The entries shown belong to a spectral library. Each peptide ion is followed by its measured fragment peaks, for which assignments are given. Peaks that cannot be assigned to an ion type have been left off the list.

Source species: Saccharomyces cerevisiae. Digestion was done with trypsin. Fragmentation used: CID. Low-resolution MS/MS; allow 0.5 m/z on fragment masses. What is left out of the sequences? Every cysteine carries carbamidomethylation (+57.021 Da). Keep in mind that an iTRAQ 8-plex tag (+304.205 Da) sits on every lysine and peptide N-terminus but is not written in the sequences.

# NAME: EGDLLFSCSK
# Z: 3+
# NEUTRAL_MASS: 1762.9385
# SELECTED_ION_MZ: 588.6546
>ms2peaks
* [349.6,18] (y3²⁺)
* [393.1,38] (y4²⁺)
* [416.6,19] (b5²⁺)
* [451.2,100] (y1)
* [452.2,27] (y1 M+1)
* [457.7,12] (y5-H2O²⁺)
* [466.7,38] (y5²⁺)
* [490.2,77] (b6²⁺)
* [523.5,4] (y6²⁺)
* [524.8,10] (b7-H2O²⁺)
* [533.8,63] (b7²⁺)
* [538.3,82] (y2)
* [582.5,23] (prec-H2O³⁺)
* [604.8,31] (b8-H2O²⁺)
* [606.3,4] (b3)
* [613.7,22] (b8²⁺)
* [657.2,53] (b9²⁺)
* [698.3,21] (y3)
* [719.2,10] (b4)
* [785.3,22] (y4)
* [932.4,5] (y5)
* [979.4,33] (b6)
* [980.3,10] (b6 M+1)
* [1066.4,8] (b7)
END
Confidence in the match: confident, 99%

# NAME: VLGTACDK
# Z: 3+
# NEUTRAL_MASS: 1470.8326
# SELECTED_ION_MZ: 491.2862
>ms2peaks
* [283.7,3] (y2²⁺)
* [329.3,4] (b4-H2O²⁺)
* [338.2,4] (b4²⁺)
* [363.8,100] (y3²⁺)
* [373.7,44] (b5²⁺)
* [399.2,16] (y4²⁺)
* [404.2,7] (b1)
* [444.8,33] (b6-H2O²⁺)
* [450.0,4] (y5²⁺)
* [451.3,31] (y1)
* [452.4,3] (y1 M+1)
* [453.9,64] (b6²⁺)
* [478.3,3] (y6²⁺)
* [485.3,52] (prec-H2O³⁺)
* [502.3,14] (b7-H2O²⁺)
* [511.3,17] (b7²⁺)
* [517.3,4] (b2)
* [566.3,75] (y2)
* [574.4,3] (b3)
* [657.3,3] (b4-H2O)
* [675.5,15] (b4)
* [726.4,26] (y3)
* [746.6,52] (b5)
END
Confidence in the match: confident, 99%